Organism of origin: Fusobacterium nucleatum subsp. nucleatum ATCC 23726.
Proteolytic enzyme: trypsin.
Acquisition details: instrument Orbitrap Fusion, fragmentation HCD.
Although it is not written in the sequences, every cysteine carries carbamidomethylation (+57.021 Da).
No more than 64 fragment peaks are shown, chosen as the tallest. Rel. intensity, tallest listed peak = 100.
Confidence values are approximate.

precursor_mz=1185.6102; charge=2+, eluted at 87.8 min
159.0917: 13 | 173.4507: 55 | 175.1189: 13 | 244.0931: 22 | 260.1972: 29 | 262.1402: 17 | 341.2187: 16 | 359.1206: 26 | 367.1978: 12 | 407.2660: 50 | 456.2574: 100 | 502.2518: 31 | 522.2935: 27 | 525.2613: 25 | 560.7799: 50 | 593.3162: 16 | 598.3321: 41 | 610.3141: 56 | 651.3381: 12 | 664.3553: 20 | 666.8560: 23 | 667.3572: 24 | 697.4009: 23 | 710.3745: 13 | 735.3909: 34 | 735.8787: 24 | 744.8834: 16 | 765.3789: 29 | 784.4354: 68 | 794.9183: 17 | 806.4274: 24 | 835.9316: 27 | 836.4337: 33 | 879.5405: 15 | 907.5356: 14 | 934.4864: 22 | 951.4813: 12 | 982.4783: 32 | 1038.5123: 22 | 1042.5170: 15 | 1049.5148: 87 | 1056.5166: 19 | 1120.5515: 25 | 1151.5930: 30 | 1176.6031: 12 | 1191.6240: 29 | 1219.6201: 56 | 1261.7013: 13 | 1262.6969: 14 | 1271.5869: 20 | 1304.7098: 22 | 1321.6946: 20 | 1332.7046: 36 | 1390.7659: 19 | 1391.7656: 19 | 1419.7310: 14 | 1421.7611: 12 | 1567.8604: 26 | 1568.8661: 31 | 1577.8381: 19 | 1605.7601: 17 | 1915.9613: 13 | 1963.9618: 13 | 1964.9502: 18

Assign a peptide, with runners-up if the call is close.
1. LRADHAAAQDAVLSSVNEDFLK: almost certain, 99%

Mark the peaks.
b4 at 456.26, b10 at 1049.51, b12 2+ at 610.31, b12 at 1219.62, b11 2+ at 560.78, y3 at 407.27, b13 at 1332.70, b7 at 735.39, b19 2+ at 982.48, y10 at 1151.59, y2 at 260.20, y6 at 765.38, a12 at 1191.62, y4 at 522.29, internal NED at 359.12, b11 at 1120.55, b8 at 806.43, b13 2+ 13C at 667.36, b13 2+ at 666.86, internal QD at 244.09, y9 at 1038.51, a13 at 1304.71, b9 at 934.49, y12 at 1321.69, b6 at 664.36, b19 13C at 1964.95, b15-H2O 2+ at 744.88, b5 at 593.32, b14 at 1419.73, b14 2+ at 710.37, b19 at 1963.96, precursor-H2O 2+ at 1176.60, y5 at 651.34, y8 at 951.48

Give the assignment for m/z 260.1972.
The m/z 260.1972 peak is y2, meaning the last 2 residues (LK), charge 1+.

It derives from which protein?
Ethanolamine ammonia-lyase small subunit (eutC, Q8RH35), residues 96 to 117.

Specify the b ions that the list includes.
b4, b5, b6, b7, b8, b9, b10, b11, b12, b13, b14 and b19.

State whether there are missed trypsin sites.
1 found, after R2.